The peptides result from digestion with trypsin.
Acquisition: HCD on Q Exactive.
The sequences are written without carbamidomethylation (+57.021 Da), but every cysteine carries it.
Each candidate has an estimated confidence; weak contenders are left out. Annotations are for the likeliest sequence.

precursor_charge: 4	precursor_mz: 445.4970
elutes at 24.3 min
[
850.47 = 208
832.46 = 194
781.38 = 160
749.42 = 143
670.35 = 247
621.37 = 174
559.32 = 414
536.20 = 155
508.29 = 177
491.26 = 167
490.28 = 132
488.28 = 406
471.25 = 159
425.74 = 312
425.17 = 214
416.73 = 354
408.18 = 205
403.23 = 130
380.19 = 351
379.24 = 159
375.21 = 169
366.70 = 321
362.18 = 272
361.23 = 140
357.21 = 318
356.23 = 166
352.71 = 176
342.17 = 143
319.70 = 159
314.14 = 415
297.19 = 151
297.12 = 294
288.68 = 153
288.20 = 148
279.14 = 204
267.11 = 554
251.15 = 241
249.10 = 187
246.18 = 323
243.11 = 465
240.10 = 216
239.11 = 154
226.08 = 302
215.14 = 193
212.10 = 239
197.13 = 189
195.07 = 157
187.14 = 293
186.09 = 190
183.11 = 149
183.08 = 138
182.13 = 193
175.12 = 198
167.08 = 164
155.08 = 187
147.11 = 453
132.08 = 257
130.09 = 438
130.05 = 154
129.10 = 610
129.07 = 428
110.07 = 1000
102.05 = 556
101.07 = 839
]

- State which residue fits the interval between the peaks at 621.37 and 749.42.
  Gap: 128.05 | Match: glutamine (Q) | Residue mass: 128.06

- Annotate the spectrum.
  147.11 [y1 +K], 246.18 [y2 +V], 488.28 [y4 +NQ], 559.32 [y5 +A], 379.24 [b3 +KIH], 621.37 [b5 +EI], 749.42 [b6 +Q], 375.21 [b6++], 850.47 [b7 +T], 425.74 [b7++], 129.10 [y1-H2O], 130.09 [y1-NH3], 356.23 [y3-H2O], 357.21 [y3-NH3], 471.25 [y4-NH3], 670.35 [y6-NH3], 361.23 [b3-H2O], 490.28 [b4-H2O], 491.26 [b4-NH3], 366.70 [b6-NH3++], 832.46 [b7-H2O], 416.73 [b7-H2O++], 314.14 [internal QAN], 342.17 [internal NQV], 362.18 [internal IHE-H2O], 380.19 [internal IHE], 101.07 [immonium Q], 102.05 [immonium E], 110.07 [immonium H]

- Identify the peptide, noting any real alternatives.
  KIHEIQTIEQANQVK - 99%

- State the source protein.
  Large ribosomal subunit protein bL9 (rplI, Q9X8U5), residues 55 to 69.

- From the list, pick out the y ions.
  y1, y2, y4 and y5.

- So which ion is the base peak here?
  Ion immonium H is the peak at m/z 110.07: the immonium ion of histidine.

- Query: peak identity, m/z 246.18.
  That peak, m/z 246.18, is y2: the last 2 residues (VK), charge 1+.